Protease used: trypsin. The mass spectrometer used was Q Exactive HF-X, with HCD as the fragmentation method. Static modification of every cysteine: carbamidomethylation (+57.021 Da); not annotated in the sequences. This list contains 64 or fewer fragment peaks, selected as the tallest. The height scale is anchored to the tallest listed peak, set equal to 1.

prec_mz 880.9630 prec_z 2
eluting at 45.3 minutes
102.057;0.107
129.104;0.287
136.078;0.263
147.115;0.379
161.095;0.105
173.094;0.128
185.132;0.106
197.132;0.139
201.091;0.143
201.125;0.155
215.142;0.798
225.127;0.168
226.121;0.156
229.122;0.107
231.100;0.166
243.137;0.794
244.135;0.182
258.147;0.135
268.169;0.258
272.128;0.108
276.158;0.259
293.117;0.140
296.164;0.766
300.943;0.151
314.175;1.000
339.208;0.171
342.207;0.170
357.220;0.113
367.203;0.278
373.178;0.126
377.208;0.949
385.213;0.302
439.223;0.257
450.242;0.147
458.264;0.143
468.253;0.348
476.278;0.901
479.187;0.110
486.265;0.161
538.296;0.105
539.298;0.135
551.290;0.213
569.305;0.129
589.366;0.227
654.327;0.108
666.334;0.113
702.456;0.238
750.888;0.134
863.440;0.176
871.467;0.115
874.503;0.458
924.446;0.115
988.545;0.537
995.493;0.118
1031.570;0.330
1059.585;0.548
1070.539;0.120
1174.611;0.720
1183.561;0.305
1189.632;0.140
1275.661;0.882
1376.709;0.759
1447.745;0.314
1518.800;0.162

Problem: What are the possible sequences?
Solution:
* ELAATTDANGDLIVTEK, near certain, 99%

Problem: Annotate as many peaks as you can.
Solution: 147.115 (y1) | 276.158 (y2) | 377.208 (y3) | 476.278 (y4) | 589.366 (y5) | 702.456 (y6) | 874.503 (y8) | 988.545 (y9) | 1059.585 (y10) | 1174.611 (y11) | 1275.661 (y12) | 1376.709 (y13) | 1447.745 (y14) | 243.137 (b2) | 314.175 (b3) | 385.213 (b4) | 486.265 (b5) | 129.104 (y1-18) | 258.147 (y2-18) | 458.264 (y4-18) | 750.888 (y15-18^2+) | 225.127 (b2-18) | 296.164 (b3-18) | 367.203 (b4-18) | 468.253 (b5-18) | 569.305 (b6-18) | 102.057 (a1) | 215.142 (a2) | 357.220 (a4) | 173.094 (AT internal) | 185.132 (LA internal) | 201.125 (VT internal) | 226.121 (AAT-18 internal) | 229.122 (DL internal) | 231.100 (TE internal) | 244.135 (AAT internal) | 342.207 (DLI internal)

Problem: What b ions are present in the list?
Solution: b2, b3, b4 and b5.